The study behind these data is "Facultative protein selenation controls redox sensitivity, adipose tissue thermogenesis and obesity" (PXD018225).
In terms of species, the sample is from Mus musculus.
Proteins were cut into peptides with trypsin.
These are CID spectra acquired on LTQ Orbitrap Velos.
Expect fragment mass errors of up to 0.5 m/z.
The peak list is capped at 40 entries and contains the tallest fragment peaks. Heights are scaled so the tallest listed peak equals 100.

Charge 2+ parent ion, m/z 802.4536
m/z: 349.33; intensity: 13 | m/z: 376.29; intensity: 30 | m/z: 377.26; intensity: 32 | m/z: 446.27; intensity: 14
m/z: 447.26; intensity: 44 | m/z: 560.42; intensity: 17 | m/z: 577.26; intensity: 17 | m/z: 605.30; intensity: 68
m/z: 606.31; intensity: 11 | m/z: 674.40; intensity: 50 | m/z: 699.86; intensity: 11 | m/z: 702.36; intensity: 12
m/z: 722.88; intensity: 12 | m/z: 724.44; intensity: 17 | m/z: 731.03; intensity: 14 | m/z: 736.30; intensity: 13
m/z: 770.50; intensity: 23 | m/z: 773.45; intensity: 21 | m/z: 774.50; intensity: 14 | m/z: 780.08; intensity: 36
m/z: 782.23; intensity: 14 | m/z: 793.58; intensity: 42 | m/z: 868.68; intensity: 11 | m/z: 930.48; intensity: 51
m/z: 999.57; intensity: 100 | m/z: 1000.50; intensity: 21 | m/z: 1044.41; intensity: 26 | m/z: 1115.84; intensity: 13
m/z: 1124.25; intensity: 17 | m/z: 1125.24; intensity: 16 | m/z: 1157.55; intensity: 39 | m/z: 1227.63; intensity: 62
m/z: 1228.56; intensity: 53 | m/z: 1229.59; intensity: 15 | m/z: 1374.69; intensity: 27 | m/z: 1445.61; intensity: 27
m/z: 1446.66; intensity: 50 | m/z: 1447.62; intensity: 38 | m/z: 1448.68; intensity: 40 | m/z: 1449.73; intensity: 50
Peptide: (tmt)-FC(nem)PVENIAK(tmt)
Posterior probability: 0.99
Close rivals: none in contention
Mods: a TMT 6/10/11-plex tag on the N-terminus, N-ethylmaleimide on C2 and a TMT 6/10/11-plex tag on K9; Chemical formula: C68[13C]8H120N14[15N]2O19S; Error: +5.0 ppm; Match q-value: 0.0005; Source protein: Mitochondrial-processing peptidase subunit alpha (Pmpca, Q9DC61)
Peak assignments:
m/z: 349.33; intensity: 13; id: a1 | m/z: 376.29; intensity: 30; id: y1 | m/z: 377.26; intensity: 32; id: b1 | m/z: 446.27; intensity: 14; id: ?
m/z: 447.26; intensity: 44; id: y2 | m/z: 560.42; intensity: 17; id: y3 | m/z: 577.26; intensity: 17; id: a2 | m/z: 605.30; intensity: 68; id: b2
m/z: 606.31; intensity: 11; id: b2 iso1 | m/z: 674.40; intensity: 50; id: y4 | m/z: 699.86; intensity: 11; id: ? | m/z: 702.36; intensity: 12; id: b3
m/z: 722.88; intensity: 12; id: ? | m/z: 724.44; intensity: 17; id: ? | m/z: 731.03; intensity: 14; id: ? | m/z: 736.30; intensity: 13; id: ?
m/z: 770.50; intensity: 23; id: ? | m/z: 773.45; intensity: 21; id: ? | m/z: 774.50; intensity: 14; id: ? | m/z: 780.08; intensity: 36; id: ?
m/z: 782.23; intensity: 14; id: ? | m/z: 793.58; intensity: 42; id: precursor-H2O++ | m/z: 868.68; intensity: 11; id: ? | m/z: 930.48; intensity: 51; id: b5
m/z: 999.57; intensity: 100; id: y7 | m/z: 1000.50; intensity: 21; id: y7 iso1 | m/z: 1044.41; intensity: 26; id: b6 | m/z: 1115.84; intensity: 13; id: ?
m/z: 1124.25; intensity: 17; id: ? | m/z: 1125.24; intensity: 16; id: ? | m/z: 1157.55; intensity: 39; id: b7 | m/z: 1227.63; intensity: 62; id: y8
m/z: 1228.56; intensity: 53; id: ? | m/z: 1229.59; intensity: 15; id: ? | m/z: 1374.69; intensity: 27; id: ? | m/z: 1445.61; intensity: 27; id: ?
m/z: 1446.66; intensity: 50; id: ? | m/z: 1447.62; intensity: 38; id: ? | m/z: 1448.68; intensity: 40; id: ? | m/z: 1449.73; intensity: 50; id: ?